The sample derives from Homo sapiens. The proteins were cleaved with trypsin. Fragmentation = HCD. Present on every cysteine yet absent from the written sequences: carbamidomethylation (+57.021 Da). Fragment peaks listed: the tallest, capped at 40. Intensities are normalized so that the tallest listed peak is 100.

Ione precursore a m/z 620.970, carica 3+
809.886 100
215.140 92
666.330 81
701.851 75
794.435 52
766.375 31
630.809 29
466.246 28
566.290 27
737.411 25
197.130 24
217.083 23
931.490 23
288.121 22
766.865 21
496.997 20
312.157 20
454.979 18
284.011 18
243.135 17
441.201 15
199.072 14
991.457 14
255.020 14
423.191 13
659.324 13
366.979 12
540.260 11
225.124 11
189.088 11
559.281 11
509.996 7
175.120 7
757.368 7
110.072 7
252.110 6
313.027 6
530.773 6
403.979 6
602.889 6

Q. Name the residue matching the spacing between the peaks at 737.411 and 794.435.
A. Peak-to-peak difference 57.024; matches glycine (G), residue mass 57.021.

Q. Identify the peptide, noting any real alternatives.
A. ELSEAAEAQ(+0.98)HGPHSAVAR (confidence 99%)

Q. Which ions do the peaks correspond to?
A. 175.120 (y_1 +R); 737.411 (y_7); 794.435 (y_8 +G); 931.490 (y_9 +H); 466.246 (y_9++); 530.773 (y_10++ +Q(+0.98)); 566.290 (y_11++ +A); 630.809 (y_12++ +E); 666.330 (y_13++ +A); 701.851 (y_14++ +A); 766.375 (y_15++ +E); 809.886 (y_16++ +S); 540.260 (y_16+++); 243.135 (b_2 +EL); 757.368 (y_15-H2O++); 225.124 (b_2-H2O); 312.157 (b_3-H2O); 441.201 (b_4-H2O); 215.140 (a_2); 189.088 (internal SE-CO); 199.072 (internal SE-H2O); 217.083 (internal SE); 288.121 (internal SEA); 110.072 (immonium H)